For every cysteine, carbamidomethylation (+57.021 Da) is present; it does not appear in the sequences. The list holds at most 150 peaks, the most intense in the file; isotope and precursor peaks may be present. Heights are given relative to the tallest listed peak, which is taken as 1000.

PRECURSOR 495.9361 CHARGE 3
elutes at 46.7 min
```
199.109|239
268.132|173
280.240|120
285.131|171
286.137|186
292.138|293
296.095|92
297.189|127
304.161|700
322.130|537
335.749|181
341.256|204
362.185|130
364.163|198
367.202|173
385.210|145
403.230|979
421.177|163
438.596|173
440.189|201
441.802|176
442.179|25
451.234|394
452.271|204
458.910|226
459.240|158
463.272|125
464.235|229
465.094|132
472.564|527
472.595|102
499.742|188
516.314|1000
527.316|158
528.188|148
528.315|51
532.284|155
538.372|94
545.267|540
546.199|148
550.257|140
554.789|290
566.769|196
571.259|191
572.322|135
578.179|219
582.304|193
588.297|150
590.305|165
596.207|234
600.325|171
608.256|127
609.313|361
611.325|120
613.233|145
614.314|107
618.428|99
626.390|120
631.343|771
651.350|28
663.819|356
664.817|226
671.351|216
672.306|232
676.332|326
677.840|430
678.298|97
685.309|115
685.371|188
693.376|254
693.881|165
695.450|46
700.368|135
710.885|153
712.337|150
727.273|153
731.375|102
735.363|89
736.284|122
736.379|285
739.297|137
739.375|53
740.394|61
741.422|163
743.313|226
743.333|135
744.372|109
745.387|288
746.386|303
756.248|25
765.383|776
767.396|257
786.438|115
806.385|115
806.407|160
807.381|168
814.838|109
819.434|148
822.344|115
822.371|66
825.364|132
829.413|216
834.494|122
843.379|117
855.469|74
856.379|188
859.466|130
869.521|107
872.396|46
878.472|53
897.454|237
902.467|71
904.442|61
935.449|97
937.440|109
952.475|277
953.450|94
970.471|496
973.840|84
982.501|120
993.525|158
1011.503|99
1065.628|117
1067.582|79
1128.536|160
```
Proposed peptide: VKIDGLDNDLVER
ID confidence: 99%
Modified residues: none
Theoretical neutral mass: 1484.7835 Da
Error: +2.0 ppm
Matched intensity: 22%
Backbone bonds with an ion: 7 of 12
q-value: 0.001
Precursor neutral mass: 1484.786 Da
Ion assignments: 304.161 = y2, 341.256 = b3, 403.230 = y3, 516.314 = y4, 614.314 = y5-NH3, 626.390 = b6, 631.343 = y5, 741.422 = b7, 745.387 = y6, 843.379 = y7-NH3, 855.469 = b8, 952.475 = b9-H2O, 953.450 = b9-NH3, 970.471 = b9, 1128.536 = y10-NH3

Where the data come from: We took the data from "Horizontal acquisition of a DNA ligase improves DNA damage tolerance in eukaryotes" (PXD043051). Taxonomy: Adineta vaga. Experimental condition: material: whole animal soluble protein extract. Cleaved with trypsin. Acquisition was done on timsTOF Pro.